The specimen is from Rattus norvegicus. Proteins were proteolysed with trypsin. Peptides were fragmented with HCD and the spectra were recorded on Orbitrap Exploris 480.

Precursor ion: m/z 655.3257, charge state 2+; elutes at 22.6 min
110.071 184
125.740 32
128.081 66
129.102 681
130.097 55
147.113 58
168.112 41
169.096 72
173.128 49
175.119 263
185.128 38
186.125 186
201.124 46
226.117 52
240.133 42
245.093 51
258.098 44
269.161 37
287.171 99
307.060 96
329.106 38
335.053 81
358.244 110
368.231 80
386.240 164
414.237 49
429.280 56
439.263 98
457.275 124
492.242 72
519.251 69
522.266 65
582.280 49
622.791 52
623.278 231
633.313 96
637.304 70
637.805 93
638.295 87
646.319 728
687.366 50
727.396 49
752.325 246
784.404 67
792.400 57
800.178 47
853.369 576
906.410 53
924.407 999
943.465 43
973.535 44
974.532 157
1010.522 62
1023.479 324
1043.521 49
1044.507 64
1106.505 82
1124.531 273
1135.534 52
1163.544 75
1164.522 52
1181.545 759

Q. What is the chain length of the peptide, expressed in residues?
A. It contains 12 residues.

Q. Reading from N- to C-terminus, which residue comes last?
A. R, that is, arginine.

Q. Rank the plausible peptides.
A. {"KGTVATEMSTER": "99%"}

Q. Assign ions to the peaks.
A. y1 (175.119) | y4 (492.242) | y5 (623.278) | y6 (752.325) | y7 (853.369) | y8 (924.407) | y9 (1023.479) | y10 (1124.531) | y11 (1181.545) | b2 (186.125) | b3 (287.171) | b4 (386.240) | b5 (457.275) | b7 (687.366) | b11 (1135.534) | y10-18 (1106.505) | y11-18 (1163.544) | y11-17 (1164.522) | b2-18 (168.112) | b2-17 (169.096) | b3-18 (269.161) | b4-18 (368.231) | b5-18 (439.263) | a4 (358.244) | a5 (429.280) | precursor-18^2+ (646.319) | int TV-28 (173.128) | int TV (201.124)